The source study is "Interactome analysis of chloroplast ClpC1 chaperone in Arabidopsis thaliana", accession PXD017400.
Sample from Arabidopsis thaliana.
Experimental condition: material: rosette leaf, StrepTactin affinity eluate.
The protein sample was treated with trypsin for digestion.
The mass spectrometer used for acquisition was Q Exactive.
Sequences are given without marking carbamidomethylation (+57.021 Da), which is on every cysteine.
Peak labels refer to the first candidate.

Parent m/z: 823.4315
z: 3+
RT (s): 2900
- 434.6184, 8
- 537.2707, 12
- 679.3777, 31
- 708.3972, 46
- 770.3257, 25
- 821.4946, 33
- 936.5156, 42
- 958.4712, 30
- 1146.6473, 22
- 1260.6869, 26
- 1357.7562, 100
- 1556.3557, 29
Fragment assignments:
537.2707  int. PGGPLD
679.3777  y13^2
708.3972  y6
821.4946  y7
936.5156  y8
1146.6473  y10
1260.6869  y12
1357.7562  y13
Candidate: GNPPVMPSVMTPGGPLDLSSVLFR (confidence 90%)
Elemental formula: C110H178N28O32S2
Explained intensity: 77%
Backbone bonds with an ion: 6 of 23